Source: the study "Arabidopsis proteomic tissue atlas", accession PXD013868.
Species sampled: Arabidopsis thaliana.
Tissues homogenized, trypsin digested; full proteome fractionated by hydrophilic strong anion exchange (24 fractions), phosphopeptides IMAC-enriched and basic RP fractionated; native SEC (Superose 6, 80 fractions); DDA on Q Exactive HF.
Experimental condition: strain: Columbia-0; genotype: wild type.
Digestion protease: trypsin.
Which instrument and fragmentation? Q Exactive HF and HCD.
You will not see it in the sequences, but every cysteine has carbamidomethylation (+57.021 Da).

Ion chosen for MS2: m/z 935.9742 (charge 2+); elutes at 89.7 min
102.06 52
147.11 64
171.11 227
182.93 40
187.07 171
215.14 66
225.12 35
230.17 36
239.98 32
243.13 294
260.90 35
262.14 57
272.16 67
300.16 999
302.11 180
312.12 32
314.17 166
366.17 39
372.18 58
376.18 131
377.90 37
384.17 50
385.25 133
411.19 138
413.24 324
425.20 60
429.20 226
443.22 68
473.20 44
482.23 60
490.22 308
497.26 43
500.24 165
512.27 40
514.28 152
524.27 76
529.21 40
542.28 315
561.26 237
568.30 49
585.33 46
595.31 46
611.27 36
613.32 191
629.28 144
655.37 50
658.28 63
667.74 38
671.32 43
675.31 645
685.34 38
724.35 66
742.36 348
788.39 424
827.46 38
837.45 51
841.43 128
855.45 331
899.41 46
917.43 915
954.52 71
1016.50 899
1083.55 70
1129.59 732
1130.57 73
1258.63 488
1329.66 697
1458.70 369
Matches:
  LGELEAELVEINANNDK (very strong, 99%)
Mods: none | Calculated mass: 1869.9320 Da | Precursor error: +1.0 ppm | Cleavages seen: 15 of 16
Fragment annotation: 300.16 b3, 917.43 y8, 1016.50 y9, 1129.59 y10, 1329.66 y12, 675.31 y6, 1258.63 y11, 788.39 y7, 1458.70 y13, 742.36 b7, 855.45 b8, 413.24 b4, 542.28 b5, 490.22 y4, 243.13 int(EL), 561.26 y5, 171.11 b2, 429.20 int(GELE), 613.32 b6, 187.07 int(GE), 314.17 int(LEA), 514.28 a5, 385.25 a4, 376.18 y3, 524.27 b5-H2O, 954.52 b9, 1083.55 b10, 443.22 int(ELEA), 272.16 a3, 724.35 b7-H2O, 215.14 int(EL-CO), 147.11 y1, 658.28 y6-NH3, 372.18 int(ELE), 262.14 y2, 102.06 imm E, 595.31 b6-H2O, 473.20 y4-NH3, 225.12 int(EL-H2O)